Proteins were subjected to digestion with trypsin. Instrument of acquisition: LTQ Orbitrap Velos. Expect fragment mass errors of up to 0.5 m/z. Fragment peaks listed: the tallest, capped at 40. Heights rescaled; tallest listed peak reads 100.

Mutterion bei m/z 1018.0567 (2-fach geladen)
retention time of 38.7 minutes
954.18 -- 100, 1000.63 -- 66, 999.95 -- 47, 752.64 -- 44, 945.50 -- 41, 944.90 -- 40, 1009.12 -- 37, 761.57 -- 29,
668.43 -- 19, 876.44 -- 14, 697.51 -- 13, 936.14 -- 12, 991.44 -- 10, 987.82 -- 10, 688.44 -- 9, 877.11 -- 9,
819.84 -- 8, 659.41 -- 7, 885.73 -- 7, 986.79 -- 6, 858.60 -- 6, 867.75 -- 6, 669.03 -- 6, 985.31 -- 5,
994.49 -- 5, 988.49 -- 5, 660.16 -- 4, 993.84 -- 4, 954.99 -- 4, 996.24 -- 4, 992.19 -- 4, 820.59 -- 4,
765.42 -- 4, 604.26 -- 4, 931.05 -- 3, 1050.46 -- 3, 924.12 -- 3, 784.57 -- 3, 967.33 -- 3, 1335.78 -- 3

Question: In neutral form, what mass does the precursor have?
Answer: 2034.099 Da, i.e. (m/z − 1.00728) × 2.

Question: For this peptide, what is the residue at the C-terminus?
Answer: Lysine (K)

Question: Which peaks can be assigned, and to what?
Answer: 765.42: y7, 1335.78: y11, 668.43: y11^2+, 761.57: y13^2+ +AD, 924.12: y16^2+ +LPD, 985.31: b9, 819.84: b15^2+, 944.90: b17^2+ +IH, 752.64: y13-18^2+, 967.33: b9-18, 936.14: b17-18^2+, 876.44: y8-18 or b16^2+, 1009.12: p-18^2+

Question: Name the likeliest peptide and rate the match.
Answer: STLPDADREREAILAIHK [99%]

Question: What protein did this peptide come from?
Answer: Alpha-actinin-4 (ACTN4, O43707), residues 575 to 592.

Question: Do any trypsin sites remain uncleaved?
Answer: n = 2; after R8 and R10.

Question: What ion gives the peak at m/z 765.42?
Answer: The peak at m/z 765.42 is the ion y7, which here means the last 7 residues (AILAIHK), charge 1+.

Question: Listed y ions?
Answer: y7, y11, y13 and y16.